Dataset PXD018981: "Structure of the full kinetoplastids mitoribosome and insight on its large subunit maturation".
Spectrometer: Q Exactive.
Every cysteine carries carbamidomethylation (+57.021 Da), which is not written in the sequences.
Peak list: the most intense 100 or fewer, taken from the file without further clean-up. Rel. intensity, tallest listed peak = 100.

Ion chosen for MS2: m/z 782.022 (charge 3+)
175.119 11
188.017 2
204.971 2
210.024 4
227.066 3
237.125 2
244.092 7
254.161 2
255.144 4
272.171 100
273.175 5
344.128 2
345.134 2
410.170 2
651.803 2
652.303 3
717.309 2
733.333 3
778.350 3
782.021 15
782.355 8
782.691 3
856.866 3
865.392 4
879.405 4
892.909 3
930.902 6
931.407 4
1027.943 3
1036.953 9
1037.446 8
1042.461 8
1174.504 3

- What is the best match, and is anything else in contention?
  DQTCGPHKSYKYTYMPDPR, 0.99

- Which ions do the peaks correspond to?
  {"175.119": "y1 +R", "272.171": "y2 +P", "778.350": "y6", "879.405": "y7 +T", "1042.461": "y8 +Y", "244.092": "b2 +DQ", "345.134": "b3 +T", "1174.504": "b10", "651.803": "b11^2 +K", "733.333": "b12^2 +Y", "865.392": "b14^2 +TY", "930.902": "b15^2 +M", "1036.953": "b17^2 +PD", "254.161": "y2-18", "255.144": "y2-17", "227.066": "b2-17", "856.866": "b14-17^2", "1027.943": "b17-18^2", "782.021": "prec^3", "344.128": "int. MPD", "273.175": "y2 13C", "652.303": "b11^2 13C", "782.355": "prec^3 13C", "782.691": "prec^3 13C2", "931.407": "b15^2 13C", "1037.446": "b17^2 13C"}